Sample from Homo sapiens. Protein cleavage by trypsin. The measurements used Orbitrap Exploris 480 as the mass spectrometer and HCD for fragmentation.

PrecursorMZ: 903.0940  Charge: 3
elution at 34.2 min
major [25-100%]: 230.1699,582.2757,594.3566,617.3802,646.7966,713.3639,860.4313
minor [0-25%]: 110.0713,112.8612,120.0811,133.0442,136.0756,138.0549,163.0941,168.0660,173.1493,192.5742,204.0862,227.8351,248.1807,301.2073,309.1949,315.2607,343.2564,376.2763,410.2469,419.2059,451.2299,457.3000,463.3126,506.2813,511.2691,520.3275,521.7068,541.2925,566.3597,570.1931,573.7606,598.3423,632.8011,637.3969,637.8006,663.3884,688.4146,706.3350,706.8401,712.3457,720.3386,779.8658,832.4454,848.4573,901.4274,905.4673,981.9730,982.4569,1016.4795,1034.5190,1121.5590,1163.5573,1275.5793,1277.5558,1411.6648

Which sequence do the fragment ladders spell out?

The precursor ion (m/z 903.0940, charge 3+) has a neutral mass of 2706.260 Da.

y series read C-terminus first; origin at water plus a proton (19.018):
y1 376.2763: +357.2585 = K(+229.16)
y2 463.3126: +87.0363 = S
y3 520.3275: +57.0149 = G
y4 617.3802: +97.0527 = P
y5 688.4146: +71.0344 = A
y6 848.4573: +160.0427 = C(+57.02)
y7 905.4673: +57.0100 = G
y8 1034.5190: +129.0517 = E
y9 1121.5590: +87.0400 = S
Interval from the last y ion to the full peptide (MH+): 1585.71 = a stretch that the mass alone does not identify

b-ion series, N-terminus onward, starting at 1.007 (a proton):
b1 343.2564: +342.2491 = L/I with the terminal +229.16
b2 457.3000: +114.0436 = N
b3 594.3566: +137.0566 = H
b? 1163.5573: +569.2007 = a stretch that the mass alone does not identify

The complement of y 1121.5590 lies 423.16 from b 1163.5573: a stretch that the mass alone does not identify

Reading, N- to C-terminus: (+229.16)-LNH[569.2007 Da][423.16 Da]SEGC(+57.02)APGSK(+229.16) (unresolved stretches are given as masses). I and L are not distinguished.

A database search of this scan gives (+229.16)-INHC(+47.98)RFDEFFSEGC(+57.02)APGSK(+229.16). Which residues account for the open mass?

569.2007 = C(+47.98)RFD (calculated 569.190)
423.16 = EFF (calculated 423.179)
Peptide mass: 2706.257 Da (calculated).

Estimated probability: 90%
What each peak is:
imm(H)	110.0713
imm(F)	120.0811
imm(C(cam))	133.0442
cleaved tag	230.1699
y4++	309.1949
a1	315.2607
b1	343.2564
y1	376.2763
int RFD	419.2059
b5++	451.2299
b2	457.3000
y2	463.3126
y3	520.3275
a3	566.3597
b7-NH3++	573.7606
b7++	582.2757
b3	594.3566
y4	617.3802
b8-H2O++	637.8006
b8++	646.7966
y5	688.4146
b9++	720.3386
y6	848.4573
y7	905.4673
y15++	981.9730
y8	1034.5190
y9	1121.5590
b7	1163.5573
b8-NH3	1275.5793